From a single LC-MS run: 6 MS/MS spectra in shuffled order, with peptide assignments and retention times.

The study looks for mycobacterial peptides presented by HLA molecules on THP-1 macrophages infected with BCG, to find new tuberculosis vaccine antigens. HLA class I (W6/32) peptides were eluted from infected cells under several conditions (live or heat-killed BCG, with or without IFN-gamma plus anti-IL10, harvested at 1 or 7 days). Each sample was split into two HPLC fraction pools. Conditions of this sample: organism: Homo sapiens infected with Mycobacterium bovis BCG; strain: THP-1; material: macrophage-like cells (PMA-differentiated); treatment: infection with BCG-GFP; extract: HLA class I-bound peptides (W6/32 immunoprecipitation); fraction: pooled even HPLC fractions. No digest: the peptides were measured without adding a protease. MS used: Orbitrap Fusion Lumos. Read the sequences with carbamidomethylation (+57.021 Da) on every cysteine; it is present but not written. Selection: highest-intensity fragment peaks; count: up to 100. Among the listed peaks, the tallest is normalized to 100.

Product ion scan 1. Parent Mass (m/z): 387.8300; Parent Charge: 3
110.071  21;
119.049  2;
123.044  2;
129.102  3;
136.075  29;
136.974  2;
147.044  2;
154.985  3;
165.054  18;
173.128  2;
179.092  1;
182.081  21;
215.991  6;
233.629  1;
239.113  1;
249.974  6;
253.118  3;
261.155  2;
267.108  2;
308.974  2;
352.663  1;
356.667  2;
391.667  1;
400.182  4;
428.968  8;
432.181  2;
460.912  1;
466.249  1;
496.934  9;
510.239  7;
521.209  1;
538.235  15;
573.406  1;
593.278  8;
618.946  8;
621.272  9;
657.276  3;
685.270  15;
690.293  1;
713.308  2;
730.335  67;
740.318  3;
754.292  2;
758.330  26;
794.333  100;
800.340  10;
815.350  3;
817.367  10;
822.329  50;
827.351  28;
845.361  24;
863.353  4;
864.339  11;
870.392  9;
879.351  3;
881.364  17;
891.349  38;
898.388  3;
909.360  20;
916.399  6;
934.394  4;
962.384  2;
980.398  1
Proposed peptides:
#1 HERDM[Oxidation]HSAY (0.99)
Marked peaks:
110.071 → imm(H)
136.075 → imm(Y)
182.081 → y1
253.118 → y2
267.108 → b2
510.239 → a4
521.209 → b4-NH3
538.235 → b4
621.272 → b5-CH4SO
657.276 → a5
685.270 → b5
758.330 → b6-CH4SO
794.333 → a6
822.329 → b6
845.361 → b7-CH4SO
881.364 → a7
891.349 → b7-H2O
909.360 → b7
916.399 → b8-CH4SO
962.384 → b8-H2O
980.398 → b8
RT (min): 21.2

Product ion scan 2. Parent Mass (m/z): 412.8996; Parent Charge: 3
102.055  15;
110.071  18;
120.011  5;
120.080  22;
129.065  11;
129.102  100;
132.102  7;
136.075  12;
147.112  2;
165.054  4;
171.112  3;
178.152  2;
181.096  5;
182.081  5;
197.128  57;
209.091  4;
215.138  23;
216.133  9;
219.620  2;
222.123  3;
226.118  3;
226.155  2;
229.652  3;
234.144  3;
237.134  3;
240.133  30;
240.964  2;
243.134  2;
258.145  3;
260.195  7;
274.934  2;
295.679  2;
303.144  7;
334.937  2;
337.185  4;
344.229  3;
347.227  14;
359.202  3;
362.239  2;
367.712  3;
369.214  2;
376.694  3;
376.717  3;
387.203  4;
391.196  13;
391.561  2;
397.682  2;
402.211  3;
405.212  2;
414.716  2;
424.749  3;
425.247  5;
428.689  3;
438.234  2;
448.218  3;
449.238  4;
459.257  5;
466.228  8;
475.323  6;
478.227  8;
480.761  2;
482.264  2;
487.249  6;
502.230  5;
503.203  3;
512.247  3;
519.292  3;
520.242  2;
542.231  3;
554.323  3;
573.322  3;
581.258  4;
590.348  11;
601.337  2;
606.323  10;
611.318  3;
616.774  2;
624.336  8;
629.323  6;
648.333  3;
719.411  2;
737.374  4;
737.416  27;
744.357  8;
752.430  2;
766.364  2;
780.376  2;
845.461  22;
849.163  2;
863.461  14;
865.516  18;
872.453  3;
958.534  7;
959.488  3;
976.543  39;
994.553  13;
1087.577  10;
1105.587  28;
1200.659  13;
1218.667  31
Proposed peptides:
#1 EIEKFDKSKL (0.99)
Marked peaks:
102.055 → a1
120.080 → imm(F)
132.102 → y1
215.138 → a2
229.652 → y4-NH3++
243.134 → b2
260.195 → y2
295.679 → y5++
344.229 → internal-KSK
347.227 → y3
369.214 → y6++
387.203 → internal-EKF-H2O
391.196 → internal-KFD
405.212 → internal-EKF
424.749 → y7-NH3++
459.257 → internal-DKSK
475.323 → y4
478.227 → internal-FDKS
482.264 → b4-H2O
519.292 → internal-KFDK
520.242 → internal-EKFD
554.323 → y9++
573.322 → y5-NH3
590.348 → y5
629.323 → b5-H2O
719.411 → y6-H2O
737.416 → y6
744.357 → b6-H2O
865.516 → y7
872.453 → b7-H2O
959.488 → b8-H2O
976.543 → y8-H2O
994.553 → y8
1087.577 → b9-H2O
1105.587 → b9
RT (min): 34.6

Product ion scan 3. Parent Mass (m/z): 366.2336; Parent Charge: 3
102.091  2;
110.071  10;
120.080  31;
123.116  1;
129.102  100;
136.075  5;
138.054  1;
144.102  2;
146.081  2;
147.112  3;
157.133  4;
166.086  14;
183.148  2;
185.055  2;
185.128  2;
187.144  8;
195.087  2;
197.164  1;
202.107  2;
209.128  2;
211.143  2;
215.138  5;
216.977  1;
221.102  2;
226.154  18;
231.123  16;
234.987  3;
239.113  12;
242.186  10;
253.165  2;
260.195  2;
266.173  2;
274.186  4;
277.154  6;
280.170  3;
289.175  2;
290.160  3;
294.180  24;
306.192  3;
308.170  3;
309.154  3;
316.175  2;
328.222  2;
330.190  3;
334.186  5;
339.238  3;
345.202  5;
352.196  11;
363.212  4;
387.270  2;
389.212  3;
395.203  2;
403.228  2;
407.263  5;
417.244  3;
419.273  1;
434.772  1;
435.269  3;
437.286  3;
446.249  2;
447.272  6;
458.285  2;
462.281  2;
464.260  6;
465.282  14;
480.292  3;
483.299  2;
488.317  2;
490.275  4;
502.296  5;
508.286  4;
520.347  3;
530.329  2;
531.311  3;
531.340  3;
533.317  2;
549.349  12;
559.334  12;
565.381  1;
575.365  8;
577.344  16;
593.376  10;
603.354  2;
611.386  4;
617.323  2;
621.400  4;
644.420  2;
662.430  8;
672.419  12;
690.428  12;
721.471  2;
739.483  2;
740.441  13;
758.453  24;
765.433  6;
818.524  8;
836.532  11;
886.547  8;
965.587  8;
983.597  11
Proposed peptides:
#1 LPKHTIIKF (0.99)
Marked peaks:
110.071 → imm(H)
120.080 → imm(F)
166.086 → y1
183.148 → a2
211.143 → b2
277.154 → y2-NH3
280.170 → b5-H2O++
289.175 → b5++
294.180 → y2
328.222 → internal-TII
334.186 → internal-HTI-H2O
339.238 → b3
352.196 → internal-HTI
363.212 → internal-PKH
407.263 → y3
434.772 → y7-H2O++
458.285 → b4-H2O
464.260 → internal-PKHT
465.282 → internal-HTII
480.292 → internal-KHTI
483.299 → y8-H2O++
520.347 → y4
549.349 → a5
559.334 → b5-H2O
577.344 → b5
621.400 → y5
662.430 → a6
672.419 → b6-H2O
690.428 → b6
740.441 → y6-H2O
758.453 → y6
886.547 → y7
965.587 → y8-H2O
983.597 → y8
RT (min): 38.3

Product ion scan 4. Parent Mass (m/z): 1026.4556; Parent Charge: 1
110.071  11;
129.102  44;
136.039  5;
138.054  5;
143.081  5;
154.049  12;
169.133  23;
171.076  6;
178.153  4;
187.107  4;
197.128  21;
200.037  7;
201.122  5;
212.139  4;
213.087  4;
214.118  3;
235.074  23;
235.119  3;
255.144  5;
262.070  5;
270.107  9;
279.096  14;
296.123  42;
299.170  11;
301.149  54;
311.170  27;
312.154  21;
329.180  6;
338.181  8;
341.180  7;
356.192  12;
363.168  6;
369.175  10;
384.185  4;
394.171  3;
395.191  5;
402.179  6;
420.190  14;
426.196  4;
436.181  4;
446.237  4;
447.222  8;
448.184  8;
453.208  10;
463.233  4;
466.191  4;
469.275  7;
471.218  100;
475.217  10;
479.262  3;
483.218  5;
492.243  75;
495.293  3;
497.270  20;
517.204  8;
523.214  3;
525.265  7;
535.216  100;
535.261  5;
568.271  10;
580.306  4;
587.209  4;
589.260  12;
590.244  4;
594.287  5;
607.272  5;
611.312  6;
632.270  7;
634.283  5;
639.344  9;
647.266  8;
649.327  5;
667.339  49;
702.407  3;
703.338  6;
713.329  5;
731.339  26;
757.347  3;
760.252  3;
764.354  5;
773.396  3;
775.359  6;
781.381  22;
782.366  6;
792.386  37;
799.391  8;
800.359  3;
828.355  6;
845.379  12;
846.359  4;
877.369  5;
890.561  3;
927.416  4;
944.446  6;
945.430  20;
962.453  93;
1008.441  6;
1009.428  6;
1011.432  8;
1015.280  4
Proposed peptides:
#1 SM[Oxidation]KGDPVNY (0.99)
Marked peaks:
171.076 → b2-CH4SO
235.074 → b2
270.107 → internal-GDP
296.123 → y2
299.170 → b3-CH4SO
301.149 → internal-KGD
311.170 → internal-PVN
312.154 → internal-DPV
356.192 → b4-CH4SO
363.168 → b3
369.175 → internal-GDPV
395.191 → y3
402.179 → b4-H2O
420.190 → b4
426.196 → internal-DPVN
448.184 → internal-M[Oxidation]KGD
471.218 → b5-CH4SO
475.217 → y4-NH3
492.243 → y4
517.204 → b5-H2O
535.216 → b5
568.271 → b6-CH4SO
589.260 → y5-H2O
590.244 → y5-NH3
607.272 → y5
632.270 → b6
647.266 → y6-NH3
667.339 → b7-CH4SO
703.338 → a7
713.329 → b7-H2O
731.339 → b7
775.359 → y7-NH3
781.381 → b8-CH4SO
792.386 → y7
828.355 → b8-NH3
845.379 → b8
962.453 → p-CH4SO
1008.441 → p-H2O
1009.428 → p-NH3
RT (min): 32.5

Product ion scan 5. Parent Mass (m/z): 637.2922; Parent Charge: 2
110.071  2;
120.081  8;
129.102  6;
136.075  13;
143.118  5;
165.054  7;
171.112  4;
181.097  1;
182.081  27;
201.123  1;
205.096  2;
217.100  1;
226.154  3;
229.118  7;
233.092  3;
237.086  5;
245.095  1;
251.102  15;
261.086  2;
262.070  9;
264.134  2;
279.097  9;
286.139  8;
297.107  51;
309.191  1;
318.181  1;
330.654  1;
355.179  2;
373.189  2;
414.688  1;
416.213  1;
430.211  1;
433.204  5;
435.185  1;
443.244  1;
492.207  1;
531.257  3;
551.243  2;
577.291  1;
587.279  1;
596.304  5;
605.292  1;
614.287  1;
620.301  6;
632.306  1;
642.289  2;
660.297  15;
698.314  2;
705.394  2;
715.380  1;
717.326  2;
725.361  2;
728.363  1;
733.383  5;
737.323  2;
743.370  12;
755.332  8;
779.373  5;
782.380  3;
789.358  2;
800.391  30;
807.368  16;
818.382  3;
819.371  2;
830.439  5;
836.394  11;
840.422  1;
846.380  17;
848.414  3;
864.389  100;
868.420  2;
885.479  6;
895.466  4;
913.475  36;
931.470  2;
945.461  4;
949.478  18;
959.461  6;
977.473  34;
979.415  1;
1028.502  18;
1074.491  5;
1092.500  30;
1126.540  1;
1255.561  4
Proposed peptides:
#1 M[Oxidation]PKGTEFGIDY (0.99)
Marked peaks:
120.081 → imm(F)
136.075 → imm(Y)
143.118 → internal-GI-CO
171.112 → internal-GI
181.097 → b2-CH4SO
182.081 → y1
201.123 → internal-ID-CO
205.096 → internal-FG
217.100 → a2
226.154 → internal-PK
229.118 → internal-ID
245.095 → b2
279.097 → y2-H2O
286.139 → internal-GID
297.107 → y2
309.191 → b3-CH4SO
318.181 → internal-FGI
330.654 → b6++
355.179 → b3-H2O
373.189 → b3
416.213 → internal-KGTE
430.211 → b4
433.204 → internal-FGID
435.185 → internal-GTEF
531.257 → b5
596.304 → b6-CH4SO
605.292 → p-CH4SO++
632.306 → a6
642.289 → b6-H2O
660.297 → b6
743.370 → b7-CH4SO
779.373 → a7
789.358 → b7-H2O
800.391 → b8-CH4SO
807.368 → b7
836.394 → a8
846.380 → b8-H2O
864.389 → b8
913.475 → b9-CH4SO
949.478 → a9
959.461 → b9-H2O
977.473 → b9
1028.502 → b10-CH4SO
1074.491 → b10-H2O
1092.500 → b10
1126.540 → y10
RT (min): 57.0

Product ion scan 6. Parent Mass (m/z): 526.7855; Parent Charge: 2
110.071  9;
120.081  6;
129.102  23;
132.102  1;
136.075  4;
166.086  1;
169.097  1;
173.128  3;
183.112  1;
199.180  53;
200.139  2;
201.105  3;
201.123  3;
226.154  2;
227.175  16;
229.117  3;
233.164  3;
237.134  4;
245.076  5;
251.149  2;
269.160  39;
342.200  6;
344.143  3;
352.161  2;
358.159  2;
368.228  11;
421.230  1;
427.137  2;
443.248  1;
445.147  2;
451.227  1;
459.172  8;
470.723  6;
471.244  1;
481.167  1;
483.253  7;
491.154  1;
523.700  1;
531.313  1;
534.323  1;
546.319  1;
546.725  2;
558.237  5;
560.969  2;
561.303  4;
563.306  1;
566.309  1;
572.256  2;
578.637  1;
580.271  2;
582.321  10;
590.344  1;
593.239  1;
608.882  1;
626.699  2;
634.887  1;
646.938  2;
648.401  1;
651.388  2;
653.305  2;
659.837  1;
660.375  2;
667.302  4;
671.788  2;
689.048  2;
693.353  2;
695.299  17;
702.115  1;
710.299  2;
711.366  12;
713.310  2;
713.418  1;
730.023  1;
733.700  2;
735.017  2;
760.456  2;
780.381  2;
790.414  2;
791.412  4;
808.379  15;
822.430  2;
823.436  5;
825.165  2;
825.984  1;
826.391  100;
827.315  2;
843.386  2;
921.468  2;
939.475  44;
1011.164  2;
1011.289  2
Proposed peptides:
#1 ILDEVDVHI (0.99)
Marked peaks:
110.071 → imm(H)
132.102 → y1
199.180 → a2
201.123 → internal-LD-CO
227.175 → b2
229.117 → internal-LD
237.134 → internal-VH
245.076 → internal-DE
251.149 → y2-H2O
269.160 → y2
342.200 → b3
344.143 → internal-DEV
352.161 → internal-DVH
358.159 → internal-LDE
368.228 → y3
443.248 → a4
451.227 → internal-VDVH
459.172 → internal-DEVD
471.244 → b4
483.253 → y4
582.321 → y5
693.353 → y6-H2O
711.366 → y6
808.379 → y7-H2O
826.391 → y7
921.468 → b8
939.475 → y8
RT (min): 68.9